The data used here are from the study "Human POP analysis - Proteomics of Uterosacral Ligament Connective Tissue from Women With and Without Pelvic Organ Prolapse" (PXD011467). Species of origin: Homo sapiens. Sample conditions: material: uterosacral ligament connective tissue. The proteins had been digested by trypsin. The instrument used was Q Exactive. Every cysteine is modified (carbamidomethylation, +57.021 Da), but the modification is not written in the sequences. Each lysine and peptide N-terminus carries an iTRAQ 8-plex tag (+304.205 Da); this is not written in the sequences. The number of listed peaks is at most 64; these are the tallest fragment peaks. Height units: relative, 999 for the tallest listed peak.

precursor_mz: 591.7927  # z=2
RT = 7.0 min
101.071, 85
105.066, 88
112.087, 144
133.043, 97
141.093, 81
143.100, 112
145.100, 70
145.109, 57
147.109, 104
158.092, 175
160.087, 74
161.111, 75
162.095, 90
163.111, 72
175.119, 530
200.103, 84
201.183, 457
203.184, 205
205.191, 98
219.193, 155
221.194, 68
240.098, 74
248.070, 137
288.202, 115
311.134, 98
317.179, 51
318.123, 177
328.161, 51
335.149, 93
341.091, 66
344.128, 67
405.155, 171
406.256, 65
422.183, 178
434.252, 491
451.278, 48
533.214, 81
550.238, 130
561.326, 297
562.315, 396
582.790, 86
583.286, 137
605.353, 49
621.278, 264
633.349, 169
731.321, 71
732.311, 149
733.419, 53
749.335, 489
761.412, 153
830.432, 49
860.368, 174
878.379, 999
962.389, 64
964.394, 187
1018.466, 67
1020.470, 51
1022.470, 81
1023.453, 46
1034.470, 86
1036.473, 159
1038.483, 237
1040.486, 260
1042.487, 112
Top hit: EQAQSCR
ID confidence: high
Lower-ranked matches: none
Modified residues: only the fixed ones
Elemental formula: C39[13C]7H79N16[15N]O17S
Precursor error: -4.8 ppm
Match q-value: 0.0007
From protein: Spectrin alpha chain, non-erythrocytic 1 (SPTAN1, Q13813)
Measured neutral mass: 1181.571 Da
Stretches of unproven order: none
Identified fragments:
175.119,y1
335.149,y2
422.183,y3
550.238,y4
621.278,y5
749.335,y6
434.252,b1
562.315,b2
633.349,b3
761.412,b4
158.092,y1-NH3
318.123,y2-NH3
405.155,y3-NH3
533.214,y4-NH3
731.321,y6-H2O
732.311,y6-NH3
830.432,b5-H2O
406.256,a1
605.353,a3
733.419,a4
582.790,parent-H2O 2+
583.286,parent-NH3 2+
200.103,int QA
248.070,int SC
328.161,int QAQ
101.071,immonium Q
112.087,immonium R-NH3
133.043,immonium C(cam)